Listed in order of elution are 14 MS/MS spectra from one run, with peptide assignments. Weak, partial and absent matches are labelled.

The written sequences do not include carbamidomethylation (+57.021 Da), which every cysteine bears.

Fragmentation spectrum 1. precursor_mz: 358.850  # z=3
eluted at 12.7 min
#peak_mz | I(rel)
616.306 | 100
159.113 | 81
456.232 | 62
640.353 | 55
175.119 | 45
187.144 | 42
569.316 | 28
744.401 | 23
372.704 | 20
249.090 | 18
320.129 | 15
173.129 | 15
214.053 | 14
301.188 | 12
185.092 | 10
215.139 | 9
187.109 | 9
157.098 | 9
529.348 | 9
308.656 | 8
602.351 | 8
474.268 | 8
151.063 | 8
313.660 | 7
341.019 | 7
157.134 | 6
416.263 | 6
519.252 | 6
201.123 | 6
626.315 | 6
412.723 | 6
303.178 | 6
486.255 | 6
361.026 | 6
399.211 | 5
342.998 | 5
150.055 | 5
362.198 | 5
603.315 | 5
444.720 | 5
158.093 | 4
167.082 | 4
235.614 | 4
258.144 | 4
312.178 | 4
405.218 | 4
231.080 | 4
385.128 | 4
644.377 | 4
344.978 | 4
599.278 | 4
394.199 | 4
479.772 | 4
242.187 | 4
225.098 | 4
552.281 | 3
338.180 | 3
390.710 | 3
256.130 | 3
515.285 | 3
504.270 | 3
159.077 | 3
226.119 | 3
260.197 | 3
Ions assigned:
175.119 y1
312.178 y2
399.211 y3
456.232 y4
569.316 y5
640.353 y6
394.199 y7(2+)
444.720 y8(2+)
187.109 b2
158.093 y1-NH3
362.198 y7-CH4SO(2+)
412.723 y8-CH4SO(2+)
159.113 a2
258.144 internal-IGS
320.129 internal-TM(+15.99)A
Suggested sequence: SVTM(+15.99)AIGSHR
Confidence: near certain

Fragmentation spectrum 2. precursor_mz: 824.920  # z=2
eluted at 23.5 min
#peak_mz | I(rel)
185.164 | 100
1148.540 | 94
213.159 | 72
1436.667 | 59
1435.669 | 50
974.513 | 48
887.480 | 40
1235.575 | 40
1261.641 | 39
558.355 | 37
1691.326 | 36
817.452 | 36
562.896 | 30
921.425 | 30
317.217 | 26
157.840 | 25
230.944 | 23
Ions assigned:
317.217 y3
558.355 y5
887.480 y8
974.513 y9
1435.669 y13
213.159 b2
185.164 a2
1436.667 y13+i
Suggested sequence: VIAENM(+15.99)SAEEIQGLK at M+1
Confidence: very likely

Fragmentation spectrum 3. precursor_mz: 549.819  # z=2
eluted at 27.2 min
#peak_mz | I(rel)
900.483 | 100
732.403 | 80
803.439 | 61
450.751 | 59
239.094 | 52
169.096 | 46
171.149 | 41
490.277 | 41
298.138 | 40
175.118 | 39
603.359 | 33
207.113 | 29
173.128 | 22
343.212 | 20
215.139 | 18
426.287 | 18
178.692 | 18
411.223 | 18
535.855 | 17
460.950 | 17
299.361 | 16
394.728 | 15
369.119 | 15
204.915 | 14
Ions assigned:
175.118 y1
343.212 y3
490.277 y4
603.359 y5
732.403 y6
803.439 y7
900.483 y8
450.751 y8(2+)
171.149 a2
169.096 internal-PA
298.138 internal-PAE
411.223 internal-PAEI
Suggested sequence: VVPAEIFPAR
Confidence: near certain

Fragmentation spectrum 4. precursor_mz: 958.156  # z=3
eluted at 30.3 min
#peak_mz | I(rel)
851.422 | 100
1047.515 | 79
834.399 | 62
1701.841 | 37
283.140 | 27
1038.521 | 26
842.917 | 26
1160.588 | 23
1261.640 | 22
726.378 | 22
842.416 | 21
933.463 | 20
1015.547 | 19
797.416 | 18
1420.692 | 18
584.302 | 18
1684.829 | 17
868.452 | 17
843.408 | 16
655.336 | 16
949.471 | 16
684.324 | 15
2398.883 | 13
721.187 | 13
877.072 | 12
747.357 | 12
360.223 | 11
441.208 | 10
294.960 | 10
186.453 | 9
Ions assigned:
360.223 y3
747.357 y7
834.399 y8
933.463 y9
1047.515 y10
1160.588 y11
1261.640 y12
1701.841 y17
851.422 y17(2+)
584.302 b6
655.336 b7
726.378 b8
797.416 b9
1684.829 y17-NH3
842.416 y17-H2O(2+)
842.917 y17-NH3(2+)
1038.521 b12-H2O
283.140 internal-PGQ
441.208 internal-PGQGT
Suggested sequence: ALAAQEAAASTALPGQGTTINVSDNSANVK at M+2
Confidence: very likely

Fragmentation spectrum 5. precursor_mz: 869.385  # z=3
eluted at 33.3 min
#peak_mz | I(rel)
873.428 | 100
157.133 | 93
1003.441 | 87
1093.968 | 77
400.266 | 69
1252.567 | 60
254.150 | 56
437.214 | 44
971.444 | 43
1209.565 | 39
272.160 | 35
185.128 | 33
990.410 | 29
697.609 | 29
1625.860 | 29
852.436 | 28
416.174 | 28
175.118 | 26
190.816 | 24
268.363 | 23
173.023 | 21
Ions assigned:
175.118 y1
400.266 y3
873.428 y7
437.214 y7(2+)
1252.567 y10
1093.968 y18(2+)
185.128 b2
272.160 b3
254.150 b3-H2O
157.133 a2
Suggested sequence: AISFPECSADFQDYTPCTDPKR at M+1
Confidence: very likely

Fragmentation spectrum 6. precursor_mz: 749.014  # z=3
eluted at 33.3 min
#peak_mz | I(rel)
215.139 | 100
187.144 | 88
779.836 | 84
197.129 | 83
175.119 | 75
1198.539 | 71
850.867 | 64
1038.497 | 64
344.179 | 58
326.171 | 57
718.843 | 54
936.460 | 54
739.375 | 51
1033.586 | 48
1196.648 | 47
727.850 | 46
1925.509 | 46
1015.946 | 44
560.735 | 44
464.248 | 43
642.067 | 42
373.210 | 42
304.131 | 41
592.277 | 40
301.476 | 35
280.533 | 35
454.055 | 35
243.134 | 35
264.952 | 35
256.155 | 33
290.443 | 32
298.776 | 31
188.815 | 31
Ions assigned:
175.119 y1
1038.497 y8
1198.539 y9
779.836 y13(2+)
850.867 y15(2+)
215.139 b2
344.179 b3
197.129 b2-H2O
326.171 b3-H2O
187.144 a2
243.134 internal-EL
Suggested sequence: LTELSAASDSACSAYEHYLR at M+1
Confidence: very likely

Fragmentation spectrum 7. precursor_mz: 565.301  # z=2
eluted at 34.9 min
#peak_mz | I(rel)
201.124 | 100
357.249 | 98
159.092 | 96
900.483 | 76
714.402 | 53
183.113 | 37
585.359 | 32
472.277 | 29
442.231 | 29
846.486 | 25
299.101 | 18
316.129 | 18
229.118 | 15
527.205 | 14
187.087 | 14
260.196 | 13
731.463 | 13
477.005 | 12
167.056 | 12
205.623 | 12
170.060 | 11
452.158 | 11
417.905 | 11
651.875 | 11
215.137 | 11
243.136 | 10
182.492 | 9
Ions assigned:
260.196 y2
357.249 y3
472.277 y4
585.359 y5
714.402 y6
900.483 y7
229.118 b2
442.231 y7-NH3(2+)
201.124 a2
215.137 internal-EI-CO
243.136 internal-EI
316.129 internal-WE
159.092 imm W
Suggested sequence: EVWEIDPLK at M+1
Confidence: near certain

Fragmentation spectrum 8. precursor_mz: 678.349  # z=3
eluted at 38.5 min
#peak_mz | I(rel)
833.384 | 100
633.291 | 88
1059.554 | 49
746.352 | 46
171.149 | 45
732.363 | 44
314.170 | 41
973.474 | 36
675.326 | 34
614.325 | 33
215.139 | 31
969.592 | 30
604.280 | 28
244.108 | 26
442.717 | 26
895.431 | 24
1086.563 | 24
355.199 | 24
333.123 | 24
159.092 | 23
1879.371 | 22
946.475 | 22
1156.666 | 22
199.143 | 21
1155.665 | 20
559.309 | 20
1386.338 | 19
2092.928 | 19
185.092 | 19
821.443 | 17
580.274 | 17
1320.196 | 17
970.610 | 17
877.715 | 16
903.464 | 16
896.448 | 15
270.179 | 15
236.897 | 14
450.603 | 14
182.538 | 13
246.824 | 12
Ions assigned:
604.280 y5
675.326 y6
746.352 y7
833.384 y8
946.475 y9
1059.554 y10
333.123 b3
973.474 b11
1086.563 b12
Suggested sequence: NAM(+15.99)IGGALTGALISAASNNNR at M+1
Confidence: very likely

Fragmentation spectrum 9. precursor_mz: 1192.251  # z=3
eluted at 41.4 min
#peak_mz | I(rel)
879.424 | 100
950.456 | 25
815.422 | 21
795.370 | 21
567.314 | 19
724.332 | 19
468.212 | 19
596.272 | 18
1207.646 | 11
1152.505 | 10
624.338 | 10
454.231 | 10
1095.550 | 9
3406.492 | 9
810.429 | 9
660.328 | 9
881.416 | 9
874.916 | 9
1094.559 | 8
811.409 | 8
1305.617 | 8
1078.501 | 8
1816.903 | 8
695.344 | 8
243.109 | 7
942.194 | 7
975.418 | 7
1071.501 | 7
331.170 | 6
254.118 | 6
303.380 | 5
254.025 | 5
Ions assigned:
468.212 y4
596.272 y5
695.344 y6
879.424 y8
950.456 y9
1078.501 y10
454.231 b5
567.314 b6
624.338 b7
810.429 b8
1094.559 b11
1207.646 b12
815.422 y8-CH4SO
243.109 internal-NQ
Suggested sequence: GLDPALGWNGILSQQQYGNQQINQAPSVQSM(+15.99)SK at M+1
Confidence: likely

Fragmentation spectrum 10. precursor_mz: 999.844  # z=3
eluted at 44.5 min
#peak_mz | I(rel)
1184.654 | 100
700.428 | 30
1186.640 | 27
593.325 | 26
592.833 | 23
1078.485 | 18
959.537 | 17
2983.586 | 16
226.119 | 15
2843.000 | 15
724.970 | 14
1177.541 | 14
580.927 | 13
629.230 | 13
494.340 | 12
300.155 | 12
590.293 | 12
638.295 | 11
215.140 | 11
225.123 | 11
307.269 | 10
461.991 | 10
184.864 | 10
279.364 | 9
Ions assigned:
700.428 y6
959.537 y9
1184.654 y11
592.833 y11(2+)
590.293 b6
215.140 internal-TL
226.119 internal-PQ
Suggested sequence: FGQSAVFVASTLM(+15.99)ENGGVPQSATPETLLK at M+2
Confidence: toss-up

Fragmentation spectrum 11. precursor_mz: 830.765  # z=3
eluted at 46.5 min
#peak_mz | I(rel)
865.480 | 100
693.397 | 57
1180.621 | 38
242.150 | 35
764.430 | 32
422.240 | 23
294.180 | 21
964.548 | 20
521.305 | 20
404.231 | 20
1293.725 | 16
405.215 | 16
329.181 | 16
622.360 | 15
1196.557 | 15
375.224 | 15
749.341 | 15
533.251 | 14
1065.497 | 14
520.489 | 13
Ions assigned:
294.180 y2
422.240 y3
521.305 y4
622.360 y5
693.397 y6
764.430 y7
865.480 y8
964.548 y9
1180.621 y11
1293.725 y12
242.150 b2
329.181 b3
1196.557 b11
404.231 y3-H2O
405.215 y3-NH3
1065.497 b10-H2O
Suggested sequence: LQSNSYTTSTLLDTVTAATVQFK at M+1
Confidence: near certain

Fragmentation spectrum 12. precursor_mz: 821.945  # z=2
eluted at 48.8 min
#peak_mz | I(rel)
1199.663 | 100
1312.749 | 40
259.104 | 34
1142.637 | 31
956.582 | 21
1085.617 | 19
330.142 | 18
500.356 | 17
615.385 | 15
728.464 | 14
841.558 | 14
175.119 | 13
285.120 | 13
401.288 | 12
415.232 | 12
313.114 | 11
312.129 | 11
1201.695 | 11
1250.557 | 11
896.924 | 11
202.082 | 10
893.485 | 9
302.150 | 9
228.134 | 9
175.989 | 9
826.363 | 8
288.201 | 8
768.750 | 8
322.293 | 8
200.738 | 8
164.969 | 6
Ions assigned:
175.119 y1
288.201 y2
401.288 y3
500.356 y4
615.385 y5
728.464 y6
841.558 y7
956.582 y8
1085.617 y9
1142.637 y10
1199.663 y11
1312.749 y12
202.082 b2
259.104 b3
330.142 b4
312.129 b4-H2O
313.114 b4-NH3
228.134 internal-LGG
Suggested sequence: SNGALGGEDLIDVLLR at M+1
Confidence: near certain

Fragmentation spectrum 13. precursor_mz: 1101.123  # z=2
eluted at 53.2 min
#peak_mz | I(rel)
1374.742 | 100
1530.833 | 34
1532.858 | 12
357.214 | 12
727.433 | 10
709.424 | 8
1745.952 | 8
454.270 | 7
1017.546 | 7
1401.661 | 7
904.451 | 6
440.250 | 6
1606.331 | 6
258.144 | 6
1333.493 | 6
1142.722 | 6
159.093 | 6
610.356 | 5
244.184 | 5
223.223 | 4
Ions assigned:
904.451 y8
1017.546 y9
1374.742 y12
1530.833 y14
258.144 b3
357.214 b4
727.433 b8
709.424 b8-H2O
Suggested sequence: VSAVVTLGVPFLLTGPETFPR at M+1
Confidence: very likely

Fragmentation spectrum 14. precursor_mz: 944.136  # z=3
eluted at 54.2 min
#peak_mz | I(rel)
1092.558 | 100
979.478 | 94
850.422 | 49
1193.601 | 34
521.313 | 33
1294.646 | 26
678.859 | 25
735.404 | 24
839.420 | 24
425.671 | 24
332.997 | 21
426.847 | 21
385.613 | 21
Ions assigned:
521.313 y4
735.404 y6
850.422 y7
979.478 y8
1092.558 y9
1193.601 y10
1294.646 y11
839.420 b8-H2O
Suggested sequence: VVDNNTITVSFDETTTLEDVDNLFK at M+1
Confidence: very likely

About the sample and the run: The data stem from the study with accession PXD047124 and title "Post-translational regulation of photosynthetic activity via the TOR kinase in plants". organism=Nicotiana benthamiana. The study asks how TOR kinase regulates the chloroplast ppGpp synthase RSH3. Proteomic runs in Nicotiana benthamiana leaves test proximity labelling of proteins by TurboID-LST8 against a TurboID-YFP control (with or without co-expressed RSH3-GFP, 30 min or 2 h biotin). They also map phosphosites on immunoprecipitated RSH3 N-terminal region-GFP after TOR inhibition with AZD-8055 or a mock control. Experimental condition: material: leaf; treatment: biotin labelling; extract: streptavidin enrichment of biotinylated proteins. Digestion: trypsin. MS2 spectra: HCD, acquired on Q Exactive.